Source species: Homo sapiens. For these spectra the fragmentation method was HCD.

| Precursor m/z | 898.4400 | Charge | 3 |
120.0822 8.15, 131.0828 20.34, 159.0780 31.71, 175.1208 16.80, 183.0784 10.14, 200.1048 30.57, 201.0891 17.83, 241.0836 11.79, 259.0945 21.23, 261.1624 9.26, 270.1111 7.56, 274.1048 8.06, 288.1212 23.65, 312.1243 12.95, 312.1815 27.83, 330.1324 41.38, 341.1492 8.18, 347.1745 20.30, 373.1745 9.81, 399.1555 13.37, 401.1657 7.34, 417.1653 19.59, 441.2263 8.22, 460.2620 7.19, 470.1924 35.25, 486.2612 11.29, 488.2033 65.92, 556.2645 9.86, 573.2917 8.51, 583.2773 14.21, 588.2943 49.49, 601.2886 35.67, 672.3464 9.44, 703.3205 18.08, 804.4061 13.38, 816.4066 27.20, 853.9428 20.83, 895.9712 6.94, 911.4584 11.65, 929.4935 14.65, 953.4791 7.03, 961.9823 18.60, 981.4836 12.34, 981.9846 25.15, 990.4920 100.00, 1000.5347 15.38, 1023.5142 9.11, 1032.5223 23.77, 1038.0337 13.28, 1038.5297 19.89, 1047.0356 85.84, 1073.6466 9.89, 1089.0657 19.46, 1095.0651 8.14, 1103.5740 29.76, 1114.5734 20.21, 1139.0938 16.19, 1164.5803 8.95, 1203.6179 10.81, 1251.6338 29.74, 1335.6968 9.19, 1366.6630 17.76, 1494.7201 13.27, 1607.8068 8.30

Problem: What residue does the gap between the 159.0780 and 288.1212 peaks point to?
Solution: Observed 129.0432, residue mass 129.0426, matched to glutamate (E).

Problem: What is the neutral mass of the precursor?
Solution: A neutral mass of 2692.298 Da follows from (m/z − 1.00728) × 3.

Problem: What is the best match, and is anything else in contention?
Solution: SAEEAIIGTDVLQDHNAILDFEHR (prob. 90%)

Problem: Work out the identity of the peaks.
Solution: 120.08 = imm F; 131.08 = a2; 159.08 = b2; 175.12 = y1; 183.08 = internal AE-H2O; 201.09 = internal AE; 241.08 = internal EE-H2O; 259.09 = internal EE; 270.11 = b3-H2O; 274.10 = internal GTD; 288.12 = b3; 312.12 = internal AEE-H2O; 312.18 = y2; 330.13 = internal AEE; 373.17 = internal GTDV; 399.16 = b4-H2O; 417.17 = b4; 441.23 = y3; 470.19 = b5-H2O; 488.20 = b5; 573.29 = a6; 583.28 = b6-H2O; 588.29 = y4; 601.29 = b6; 703.32 = y5; 804.41 = y13++; 816.41 = y6; 853.94 = y14++; 911.46 = y15++; 929.49 = y7; 961.98 = y16++; 981.48 = y17-H2O++; 981.98 = y17-NH3++; 990.49 = y17++; 1000.53 = y8; 1038.03 = y18-H2O++; 1038.53 = y18-NH3++; 1047.04 = y18++; 1095.07 = y19-NH3++; 1103.57 = y19++; 1114.57 = y9; 1139.09 = y20++; 1203.62 = y21++; 1251.63 = y10; 1366.66 = y11; 1494.72 = y12; 1607.81 = y13

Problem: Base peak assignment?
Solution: m/z 990.4920, ion y17++, the last 17 residues (GTDVLQDHNAILDFEHR), charge 2+.

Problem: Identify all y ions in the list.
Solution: y1, y2, y3, y4, y5, y6, y7, y8, y9, y10, y11, y12, y13, y14, y15, y16, y17, y18, y19, y20 and y21.